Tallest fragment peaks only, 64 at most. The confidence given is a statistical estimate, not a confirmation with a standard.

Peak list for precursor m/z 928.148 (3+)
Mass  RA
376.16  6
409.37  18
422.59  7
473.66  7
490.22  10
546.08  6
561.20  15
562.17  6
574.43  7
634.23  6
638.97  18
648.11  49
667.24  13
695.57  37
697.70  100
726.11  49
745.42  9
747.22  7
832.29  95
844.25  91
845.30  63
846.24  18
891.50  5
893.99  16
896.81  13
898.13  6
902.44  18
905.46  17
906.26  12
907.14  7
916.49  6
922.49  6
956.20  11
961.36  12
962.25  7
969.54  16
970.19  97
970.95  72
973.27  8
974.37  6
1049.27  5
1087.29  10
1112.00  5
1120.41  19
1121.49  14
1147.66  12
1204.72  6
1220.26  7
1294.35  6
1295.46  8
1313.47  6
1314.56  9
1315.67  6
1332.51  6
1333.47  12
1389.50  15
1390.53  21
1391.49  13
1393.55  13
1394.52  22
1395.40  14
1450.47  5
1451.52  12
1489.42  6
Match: [TMT6plex]-DK[TMT6plex]DENSFVGPDFEPWANK[TMT6plex]
Confidence: 99%
Calculated mass: 2781.4218 Da
Backbone bonds with an ion: 12 of 17
Species: Mus musculus
Measured neutral mass: 2781.422 Da
Order not shown by the fragments: D1-D3, N5-F7, P10-D11
Assignments: 376.16 y1+ | 409.37 b3++ | 422.59 y5++ | 473.66 b4++ | 490.22 y2+ | 561.20 y3+ | 562.17 y3+ iso1 | 648.11 b7++ | 667.24 y9++ | 695.57 y10++ | 697.70 b8++ | 726.11 b9++ | 747.22 y4+ | 832.29 b11++ | 844.25 y5+ | 845.30 y5+ iso1 | 896.81 b12-NH3++ or b12-H2O++ | 905.46 b12++ | 961.36 b13-NH3++ or b13-H2O++ | 970.19 b13++ | 973.27 y6+ | 1120.41 y7+ | 1121.49 y7+ iso1 | 1332.51 y9+ | 1389.50 y10+ | 1393.55 b8+ | 1450.47 b9+

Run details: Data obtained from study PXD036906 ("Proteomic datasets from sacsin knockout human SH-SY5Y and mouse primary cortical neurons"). Sample: Mus musculus. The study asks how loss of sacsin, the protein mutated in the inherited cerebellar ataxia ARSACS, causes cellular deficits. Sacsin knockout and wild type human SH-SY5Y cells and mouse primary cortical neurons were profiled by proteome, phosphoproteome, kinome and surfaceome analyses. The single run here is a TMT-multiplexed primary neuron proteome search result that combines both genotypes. For digestion, trypsin was used. The data were collected using CID fragmentation. Expect fragment mass errors of up to 0.5 m/z.